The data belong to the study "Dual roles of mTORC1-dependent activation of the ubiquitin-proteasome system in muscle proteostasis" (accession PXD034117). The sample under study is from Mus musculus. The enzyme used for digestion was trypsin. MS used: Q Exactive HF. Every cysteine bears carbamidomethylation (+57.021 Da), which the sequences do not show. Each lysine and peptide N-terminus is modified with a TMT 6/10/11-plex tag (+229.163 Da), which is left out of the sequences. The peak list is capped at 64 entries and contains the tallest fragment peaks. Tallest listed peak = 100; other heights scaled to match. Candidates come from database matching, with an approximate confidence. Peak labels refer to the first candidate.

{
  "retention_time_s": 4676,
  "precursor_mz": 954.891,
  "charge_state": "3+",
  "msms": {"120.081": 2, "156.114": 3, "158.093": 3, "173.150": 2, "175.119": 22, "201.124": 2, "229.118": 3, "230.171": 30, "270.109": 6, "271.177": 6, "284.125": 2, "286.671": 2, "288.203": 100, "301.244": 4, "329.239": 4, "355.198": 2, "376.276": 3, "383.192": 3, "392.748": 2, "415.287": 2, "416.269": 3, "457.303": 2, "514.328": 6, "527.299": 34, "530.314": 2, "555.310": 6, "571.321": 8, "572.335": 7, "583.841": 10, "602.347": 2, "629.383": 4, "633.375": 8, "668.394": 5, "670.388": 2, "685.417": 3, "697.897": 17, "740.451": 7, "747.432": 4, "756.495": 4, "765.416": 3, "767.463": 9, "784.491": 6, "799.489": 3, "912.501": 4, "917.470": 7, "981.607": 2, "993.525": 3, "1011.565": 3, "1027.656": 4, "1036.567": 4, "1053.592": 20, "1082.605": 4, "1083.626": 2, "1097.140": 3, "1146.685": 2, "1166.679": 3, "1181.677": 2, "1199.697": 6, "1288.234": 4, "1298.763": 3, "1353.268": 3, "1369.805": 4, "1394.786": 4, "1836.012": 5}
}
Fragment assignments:
- 175.119: y1+ +R
- 288.203: y2+ +I
- 571.321: y5+ +PAD
- 670.388: y6+ +V
- 1027.656: y7+ +K
- 514.328: y7++
- 1199.697: y9+ +GD
- 1298.763: y10+ +V
- 1369.805: y11+ +A
- 572.335: b3+ +ARD
- 286.671: b3++
- 685.417: b4+ +I
- 784.491: b5+ +V
- 392.748: b5++
- 1053.592: b8+ +PGD
- 527.299: b8++
- 1166.679: b9+ +I
- 583.841: b9++
- 633.375: b10++ +V
- 1394.786: b11+ +E
- 697.897: b11++
- 747.432: b12++ +V
- 1836.012: b16+
- 1097.140: b17++ +K
- 1288.234: b21++
- 158.093: y1-NH3+
- 271.177: y2-NH3+
- 1181.677: y9-H2O+
- 555.310: b3-NH3+
- 668.394: b4-NH3+
- 767.463: b5-NH3+
- 1036.567: b8-NH3+
- 756.495: a5+
- 201.124: internal DI-CO
- 229.118: internal DI
- 270.109: internal PGD
- 284.125: internal PAD
- 383.192: internal PGDI
- 530.314: internal GDK
- 629.383: internal VGDK
- 230.171: tag ion
Peptide matches: {"ARDIVPGDIVEVAVGDKVPADIR": "tentative", "ARDIVPGDIVEVAVGDKVPADLR": "tentative"}
Further peaks fit a co-eluting peptide: VSWYLDGNEITDLR, charge 2, m/z 955.50; its peaks: b2+ 416.269, b3+ 602.347, b4+ 765.416, y8+ 917.470, b6+ 993.525